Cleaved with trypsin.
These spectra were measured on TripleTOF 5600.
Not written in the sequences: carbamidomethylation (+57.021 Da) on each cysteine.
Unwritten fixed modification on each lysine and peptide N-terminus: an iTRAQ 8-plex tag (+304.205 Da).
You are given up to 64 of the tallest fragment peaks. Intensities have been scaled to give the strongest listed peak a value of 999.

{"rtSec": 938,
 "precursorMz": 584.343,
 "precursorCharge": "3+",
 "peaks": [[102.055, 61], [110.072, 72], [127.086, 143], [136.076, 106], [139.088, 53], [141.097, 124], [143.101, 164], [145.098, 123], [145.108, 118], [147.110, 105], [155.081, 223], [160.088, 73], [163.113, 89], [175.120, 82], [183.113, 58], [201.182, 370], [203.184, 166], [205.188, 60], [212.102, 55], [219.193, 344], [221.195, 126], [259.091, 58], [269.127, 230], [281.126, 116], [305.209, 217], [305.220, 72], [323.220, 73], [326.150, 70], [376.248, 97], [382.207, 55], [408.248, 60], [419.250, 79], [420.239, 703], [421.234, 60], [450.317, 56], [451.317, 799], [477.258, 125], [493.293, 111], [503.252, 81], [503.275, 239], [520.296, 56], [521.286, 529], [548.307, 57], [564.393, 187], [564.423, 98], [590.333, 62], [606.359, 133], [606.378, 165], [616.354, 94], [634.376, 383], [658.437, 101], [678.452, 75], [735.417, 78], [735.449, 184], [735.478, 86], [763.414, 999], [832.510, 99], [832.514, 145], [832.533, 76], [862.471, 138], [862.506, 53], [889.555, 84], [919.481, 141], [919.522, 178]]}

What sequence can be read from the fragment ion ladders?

A neutral mass of 1750.007 Da follows from the precursor at m/z 584.343 with charge 3+.

In the y series, reading runs from the C-terminus and begins at water plus a proton (19.018):
y1 451.317: +432.299 = K(+304.21)
y2 564.393: +113.076 = L/I
y3 678.452: +114.059 = N
y4 735.478: +57.026 = G
y5 832.514: +97.036 = P
y6 889.555: +57.041 = G
How far from the last y ion to MH+? 861.46 = an unread stretch

Series: b; read from: N-terminus; start: a proton (1.007):
b1 420.239: +419.232 = D with the terminal +304.21
b2 521.286: +101.047 = T
b3 634.376: +113.090 = L/I
b4 763.414: +129.038 = E
b5 862.471: +99.057 = V

Assigned peptide DTIEVGPGNLK, theoretical mass 1750.009 Da. The steps do not tell L from I, so the letters chosen there are not shown by the ladders.

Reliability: 99%
Labelled peaks:
imm(E): 102.055
GP-CO internal: 127.086
GP internal: 155.081
GPG internal: 212.102
PGNL internal: 382.207
y5-NH3++: 408.248
b1: 420.239
y1: 451.317
a2: 493.293
b2-H2O: 503.275
b2: 521.286
y2: 564.393
a3: 606.378
b3-H2O: 616.354
b3: 634.376
y3: 678.452
a4: 735.417
y4: 735.478
b4: 763.414
y5: 832.514
b5: 862.471
y6: 889.555
b6: 919.522